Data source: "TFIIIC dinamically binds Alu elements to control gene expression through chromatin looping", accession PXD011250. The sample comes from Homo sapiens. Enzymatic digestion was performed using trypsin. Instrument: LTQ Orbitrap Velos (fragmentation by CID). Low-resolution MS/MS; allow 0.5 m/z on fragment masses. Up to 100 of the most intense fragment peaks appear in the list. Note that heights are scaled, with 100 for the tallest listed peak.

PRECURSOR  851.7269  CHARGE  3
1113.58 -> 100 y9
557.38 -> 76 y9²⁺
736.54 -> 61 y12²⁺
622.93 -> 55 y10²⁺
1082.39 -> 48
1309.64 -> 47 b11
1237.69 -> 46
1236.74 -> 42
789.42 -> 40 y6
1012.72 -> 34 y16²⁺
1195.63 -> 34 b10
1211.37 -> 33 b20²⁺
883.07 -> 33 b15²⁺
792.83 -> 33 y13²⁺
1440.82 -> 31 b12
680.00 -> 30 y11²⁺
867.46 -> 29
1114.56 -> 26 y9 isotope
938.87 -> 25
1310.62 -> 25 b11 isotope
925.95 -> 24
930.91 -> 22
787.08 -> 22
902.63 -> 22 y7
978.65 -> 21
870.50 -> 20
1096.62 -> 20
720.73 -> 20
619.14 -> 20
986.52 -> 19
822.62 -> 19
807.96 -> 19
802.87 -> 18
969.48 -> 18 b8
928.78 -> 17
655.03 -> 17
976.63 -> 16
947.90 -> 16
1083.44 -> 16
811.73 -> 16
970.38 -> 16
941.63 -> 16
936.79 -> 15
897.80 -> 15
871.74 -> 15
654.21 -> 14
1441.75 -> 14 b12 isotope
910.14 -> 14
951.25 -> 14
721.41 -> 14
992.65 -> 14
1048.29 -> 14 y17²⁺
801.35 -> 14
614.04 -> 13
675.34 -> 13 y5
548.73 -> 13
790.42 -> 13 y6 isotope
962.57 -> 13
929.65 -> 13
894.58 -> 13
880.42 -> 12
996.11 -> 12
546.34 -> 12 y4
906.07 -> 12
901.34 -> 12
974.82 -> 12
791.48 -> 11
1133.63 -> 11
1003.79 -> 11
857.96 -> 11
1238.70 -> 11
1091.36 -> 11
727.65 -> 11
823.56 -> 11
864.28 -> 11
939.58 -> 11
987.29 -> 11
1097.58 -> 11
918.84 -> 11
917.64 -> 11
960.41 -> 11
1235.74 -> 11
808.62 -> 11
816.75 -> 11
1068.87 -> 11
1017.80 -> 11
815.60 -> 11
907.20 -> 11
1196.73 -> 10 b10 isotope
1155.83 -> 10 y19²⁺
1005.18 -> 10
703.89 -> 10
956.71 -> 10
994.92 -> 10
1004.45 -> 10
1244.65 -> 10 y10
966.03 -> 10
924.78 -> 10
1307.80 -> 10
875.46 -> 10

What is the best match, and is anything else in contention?
DQQSAFYEILNMPNLNEEQRN, almost certain

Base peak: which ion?
m/z 1113.58, ion y9, the last 9 residues (PNLNEEQRN), charge 1+.

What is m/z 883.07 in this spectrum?
The peak at m/z 883.07 is the ion b15²⁺, which here means the first 15 residues (DQQSAFYEILNMPNL), charge 2+.